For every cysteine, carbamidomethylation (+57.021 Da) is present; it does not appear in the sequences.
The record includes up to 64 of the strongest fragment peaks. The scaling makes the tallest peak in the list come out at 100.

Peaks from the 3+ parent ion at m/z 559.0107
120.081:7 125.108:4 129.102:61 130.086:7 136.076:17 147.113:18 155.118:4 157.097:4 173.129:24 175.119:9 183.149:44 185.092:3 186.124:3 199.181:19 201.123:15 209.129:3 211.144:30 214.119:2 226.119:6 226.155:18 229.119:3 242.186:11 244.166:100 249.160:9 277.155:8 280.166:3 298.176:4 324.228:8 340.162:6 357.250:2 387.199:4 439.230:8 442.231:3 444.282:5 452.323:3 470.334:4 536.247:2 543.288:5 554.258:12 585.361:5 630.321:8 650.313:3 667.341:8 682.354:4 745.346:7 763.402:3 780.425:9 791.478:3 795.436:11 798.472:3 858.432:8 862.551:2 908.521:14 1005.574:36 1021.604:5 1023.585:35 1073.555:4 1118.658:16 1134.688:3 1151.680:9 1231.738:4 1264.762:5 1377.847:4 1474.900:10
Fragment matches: y2 (244.166) | y1-H2O (129.102) | internal PI-CO (183.149) | y9-H2O (1005.574) | y9 (1023.585) | internal PI (211.144) | a2 (173.129) | y1 (147.113) | y2-H2O (226.155) | b2 (201.123) | y8-H2O (908.521) | internal PQNVD (554.258) | internal IK (242.186) | y13 (1474.900) | y10 (1151.680) | internal PQNVDL (667.341) | internal PQNV (439.230) | internal PII (324.228) | y1-NH3 (130.086) | internal PQ (226.119) | internal PQN (340.162) | y11 (1264.762) | y5 (585.361) | y12 (1377.847) | internal SP-CO (157.097) | y4 (470.334) | b3 (298.176) | y7 (798.472) | y4-H2O (452.323) | internal NV-CO (186.124) | internal SP (185.092) | internal NVDL (442.231) | internal DL (229.119) | b3-H2O (280.166) | y3 (357.250) | internal NV (214.119)
First choice: LSPIIKPQNVDLIPK [confident]
Modifications: none
Chemical formula: C78H135N19O21
Calculated mass: 1674.0080 Da
Mass error: +1.4 ppm
Explained intensity: 74%
Backbone bonds with an ion: 11 of 14
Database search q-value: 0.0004
Organism: Plasmodium falciparum
Precursor neutral mass: 1674.010 Da

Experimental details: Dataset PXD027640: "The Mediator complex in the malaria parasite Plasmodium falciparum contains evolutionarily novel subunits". The specimen is from Plasmodium falciparum 3D7. The sample: strain: 3D7; genotype: PfMed31 HA-tagged; treatment: bait: PfMed31-HA. Peptides were generated by digestion with trypsin. For these measurements the instrument was Q Exactive.